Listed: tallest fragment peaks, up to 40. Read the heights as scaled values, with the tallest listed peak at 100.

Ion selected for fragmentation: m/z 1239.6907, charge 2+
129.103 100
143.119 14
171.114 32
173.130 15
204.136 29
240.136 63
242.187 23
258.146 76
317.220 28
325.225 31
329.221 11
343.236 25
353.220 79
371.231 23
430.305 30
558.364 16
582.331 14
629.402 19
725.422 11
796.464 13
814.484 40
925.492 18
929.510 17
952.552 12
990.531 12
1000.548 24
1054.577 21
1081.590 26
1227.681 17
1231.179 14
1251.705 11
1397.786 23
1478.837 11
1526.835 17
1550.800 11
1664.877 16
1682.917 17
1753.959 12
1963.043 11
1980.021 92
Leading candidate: AVSIKPEAGVEGLNIADNAAQLIGK
Posterior probability: 99%
Next best: none found
Chemical formula: C108H184N30O36 | Explained intensity: 83% | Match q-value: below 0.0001 | Protein: Cysteine synthase, chloroplastic/chromoplastic (OASB, P47999) | Protein positions: 61-85 | Protein's organism: Arabidopsis thaliana | Order not shown by the fragments: A1-V2, P6-E7, G9-V10, G12-L13, N14-I15, N18-A19, G24-K25
Peak assignments: {"129.10": "y1-H2O", "143.12": "a2", "171.11": "b2", "204.14": "y2", "240.14": "b3-H2O", "242.19": "internal-IK", "258.15": "b3", "317.22": "y3", "329.22": "internal-SIK", "343.24": "a4", "353.22": "b4-H2O", "371.23": "b4", "430.31": "y4", "558.36": "y5", "629.40": "y6", "725.42": "b7", "796.46": "b8", "814.48": "y8", "925.49": "b19²⁺", "929.51": "y9", "952.55": "b10", "990.53": "y20²⁺", "1000.55": "y10", "1054.58": "y21²⁺", "1081.59": "b11", "1227.68": "y12", "1231.18": "parent-NH3²⁺", "1251.71": "b13", "1397.79": "y14", "1478.84": "b15", "1526.84": "y15", "1682.92": "y17", "1753.96": "y18", "1963.04": "y20-NH3"}

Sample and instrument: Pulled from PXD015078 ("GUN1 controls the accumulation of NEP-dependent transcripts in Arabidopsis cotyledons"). Material from Arabidopsis thaliana was analysed. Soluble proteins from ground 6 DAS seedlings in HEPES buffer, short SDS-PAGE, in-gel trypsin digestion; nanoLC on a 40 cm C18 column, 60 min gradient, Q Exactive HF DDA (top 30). Sample details: strain: Col-0; genotype: wild type; material: seedlings (cotyledons); treatment: lincomycin; time: 6 days after sowing; extract: soluble protein fraction. The proteins had been digested by trypsin.